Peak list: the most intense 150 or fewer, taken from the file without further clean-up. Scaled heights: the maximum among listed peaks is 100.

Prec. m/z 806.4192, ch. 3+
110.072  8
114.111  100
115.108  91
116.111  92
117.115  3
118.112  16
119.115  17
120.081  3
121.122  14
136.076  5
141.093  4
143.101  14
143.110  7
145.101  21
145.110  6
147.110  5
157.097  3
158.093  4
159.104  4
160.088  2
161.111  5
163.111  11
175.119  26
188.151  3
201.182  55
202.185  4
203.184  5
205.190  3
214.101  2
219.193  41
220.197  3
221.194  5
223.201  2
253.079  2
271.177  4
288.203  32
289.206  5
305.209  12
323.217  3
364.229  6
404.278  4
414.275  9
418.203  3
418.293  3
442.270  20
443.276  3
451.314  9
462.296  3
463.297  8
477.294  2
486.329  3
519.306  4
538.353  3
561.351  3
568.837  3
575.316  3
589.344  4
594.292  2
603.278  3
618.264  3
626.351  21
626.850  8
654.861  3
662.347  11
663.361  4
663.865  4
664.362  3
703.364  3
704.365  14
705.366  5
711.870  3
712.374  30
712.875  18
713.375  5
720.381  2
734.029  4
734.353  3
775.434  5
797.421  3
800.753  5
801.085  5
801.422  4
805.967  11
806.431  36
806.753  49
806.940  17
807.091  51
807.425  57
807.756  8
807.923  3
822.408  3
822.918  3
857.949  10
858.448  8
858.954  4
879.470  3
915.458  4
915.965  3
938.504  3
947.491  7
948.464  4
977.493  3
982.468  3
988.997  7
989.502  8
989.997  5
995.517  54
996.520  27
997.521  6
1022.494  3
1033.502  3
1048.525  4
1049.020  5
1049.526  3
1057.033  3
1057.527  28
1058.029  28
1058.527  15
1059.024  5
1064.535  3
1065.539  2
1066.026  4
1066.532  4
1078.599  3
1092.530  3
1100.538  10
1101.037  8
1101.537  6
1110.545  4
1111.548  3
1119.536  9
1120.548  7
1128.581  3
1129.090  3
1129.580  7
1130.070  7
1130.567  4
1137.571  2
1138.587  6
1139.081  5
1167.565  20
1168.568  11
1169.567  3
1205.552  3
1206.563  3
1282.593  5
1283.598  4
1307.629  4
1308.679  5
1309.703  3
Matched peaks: 175.12 (y1 +R); 288.20 (y2 +L); 575.32 (y5 +SAE); 662.35 (y6 +S); 775.43 (y7 +I); 938.50 (y8 +Y); 995.52 (y9 +G); 442.27 (b1 +[iTRAQ8plex]-H); 589.34 (b2 +F); 704.37 (b3 +D); 568.84 (b4^2+ +K[iTRAQ8plex]); 626.35 (b5^2+ +D); 654.86 (b6^2+ +G); 158.09 (y1-NH3); 271.18 (y2-NH3); 1092.53 (y10-NH3); 703.36 (b7-NH3^2+); 1057.03 (b14-NH3^2+); 414.28 (a1); 561.35 (a2); 800.75 (prec-NH3^3+); 806.43 (prec^3+); 663.36 (int DK[iTRAQ8plex]D); 720.38 (int DK[iTRAQ8plex]DG); 110.07 (imm. H); 136.08 (imm. Y); 114.11 (reporter ion); 115.11 (reporter ion); 116.11 (reporter ion); 117.12 (reporter ion); 118.11 (reporter ion); 119.12 (reporter ion); 121.12 (reporter ion); 289.21 (y2 isotope); 443.28 (b1 isotope); 626.85 (b5^2+ isotope); 664.36 (int DK[iTRAQ8plex]D isotope); 705.37 (b3 isotope); 801.09 (prec-NH3^3+ isotope); 801.42 (prec-NH3^3+ 2nd isotope); 996.52 (y9 isotope); 997.52 (y9 2nd isotope)
Possible peptides:
* [iTRAQ8plex]-HFDK[iTRAQ8plex]DGNGYISSAELR: 90%
Modified residues: an iTRAQ 8-plex tag on the N-terminus and an iTRAQ 8-plex tag on K4; Chemical formula: C92[13C]14H165N29[15N]2O33; Calculated monoisotopic mass: 2416.2596 Da; Share of listed intensity explained: 44%; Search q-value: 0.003; Order not fixed by the main ion series: S12-E14

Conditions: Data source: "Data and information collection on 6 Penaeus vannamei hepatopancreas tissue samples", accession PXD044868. Species: Penaeus vannamei. Experimental condition: material: hepatopancreas; treatment: white spot syndrome virus infection; time: 12 h post infection. The proteins were cleaved with trypsin. The measurements were made on Q Exactive HF.